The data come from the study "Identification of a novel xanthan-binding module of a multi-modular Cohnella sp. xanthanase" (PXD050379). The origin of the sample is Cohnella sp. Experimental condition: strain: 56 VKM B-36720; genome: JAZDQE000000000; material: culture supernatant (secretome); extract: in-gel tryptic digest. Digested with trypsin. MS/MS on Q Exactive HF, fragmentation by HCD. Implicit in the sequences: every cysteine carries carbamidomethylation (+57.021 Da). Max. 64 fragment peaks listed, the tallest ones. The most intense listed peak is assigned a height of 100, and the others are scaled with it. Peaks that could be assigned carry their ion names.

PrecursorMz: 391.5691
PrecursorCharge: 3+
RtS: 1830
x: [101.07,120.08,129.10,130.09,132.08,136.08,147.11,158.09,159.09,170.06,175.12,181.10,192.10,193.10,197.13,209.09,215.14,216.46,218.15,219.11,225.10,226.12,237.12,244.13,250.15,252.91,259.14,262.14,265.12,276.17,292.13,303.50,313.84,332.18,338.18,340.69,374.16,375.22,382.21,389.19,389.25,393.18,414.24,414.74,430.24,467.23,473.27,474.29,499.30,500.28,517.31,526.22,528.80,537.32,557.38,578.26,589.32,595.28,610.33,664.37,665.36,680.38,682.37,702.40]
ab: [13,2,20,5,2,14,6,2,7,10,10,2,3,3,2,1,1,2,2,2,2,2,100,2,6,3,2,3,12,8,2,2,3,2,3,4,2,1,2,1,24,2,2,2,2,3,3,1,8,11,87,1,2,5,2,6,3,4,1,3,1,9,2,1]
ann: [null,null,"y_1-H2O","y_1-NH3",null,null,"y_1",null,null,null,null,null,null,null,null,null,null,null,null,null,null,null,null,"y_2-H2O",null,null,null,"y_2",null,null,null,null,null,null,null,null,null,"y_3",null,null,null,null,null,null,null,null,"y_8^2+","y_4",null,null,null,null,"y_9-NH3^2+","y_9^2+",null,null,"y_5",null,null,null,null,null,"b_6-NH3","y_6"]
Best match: VKDKIDVIDK
P(correct): 0.90
PTMs: none
Monoisotopic mass: 1171.6812 Da
Mass error: +3.6 ppm
Explained intensity: 12%
Source protein: Phosphoglycerate kinase (pgk, A0ABT6TPL5)
Location: 198-207
Measured neutral mass: 1171.685 Da